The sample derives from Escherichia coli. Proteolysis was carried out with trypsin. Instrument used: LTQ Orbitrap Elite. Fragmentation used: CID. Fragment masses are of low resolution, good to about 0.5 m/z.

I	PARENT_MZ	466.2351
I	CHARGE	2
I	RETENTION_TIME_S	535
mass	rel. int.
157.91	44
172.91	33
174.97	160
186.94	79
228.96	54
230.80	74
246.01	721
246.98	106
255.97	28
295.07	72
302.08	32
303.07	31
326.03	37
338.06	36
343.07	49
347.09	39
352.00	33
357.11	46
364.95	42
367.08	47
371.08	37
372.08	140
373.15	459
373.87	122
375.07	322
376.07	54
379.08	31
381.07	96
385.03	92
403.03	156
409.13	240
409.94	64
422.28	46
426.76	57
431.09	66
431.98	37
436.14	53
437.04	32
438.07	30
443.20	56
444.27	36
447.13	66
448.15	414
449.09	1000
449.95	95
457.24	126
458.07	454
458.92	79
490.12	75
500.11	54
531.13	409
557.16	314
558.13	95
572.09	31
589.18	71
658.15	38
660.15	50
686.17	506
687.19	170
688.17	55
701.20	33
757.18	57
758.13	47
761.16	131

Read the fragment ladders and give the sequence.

The precursor has m/z 466.2351 and charge 2+, which gives a neutral mass of 930.456 Da.

Stepping through the y ions from the C-terminus, beginning from water plus a proton (19.018):
y1 174.97: +155.95 = R
y2 246.01: +71.04 = A
y3 375.07: +129.06 = E
y4 490.12: +115.05 = D
y5 589.18: +99.06 = V
From: last y ion; to: whole peptide (MH+); difference: 342.28 = perhaps R + W (order unknown)

b ions in order from the N-terminus, measured from a proton (1.007):
b 186.94: +185.93 = perhaps W, or A + D, or E + G, or S + V (order unknown)
b 343.07: +156.13 = R
b 557.16: +214.09 = perhaps D + V, or L/I + T (order unknown)
b 686.17: +129.01 = E
b 757.18: +71.01 = A
MH+ minus water minus the last b ion: 156.27 = R

Combined: (185.93 Da)RVDEAR. These steps give only the mass of each gap.

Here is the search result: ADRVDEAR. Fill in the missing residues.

185.93: AD, 186.064 by calculation
Calculated mass 930.452 Da; observed 930.456 Da.

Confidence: 99%
Assigned peaks:
- y1, 174.97
- y2, 246.01
- y3, 375.07
- y4, 490.12
- y5, 589.18
- y6^2+, 373.15
- b2, 186.94
- b3, 343.07
- b5, 557.16
- b6, 686.17
- b7, 757.18
- y3-H2O, 357.11
- b3-NH3, 326.03
- a6, 658.15
- prec-H2O^2+, 457.24
- prec-NH3^2+, 458.07
- y3 isotope, 376.07
- b5 isotope, 558.13
- b6 isotope, 687.19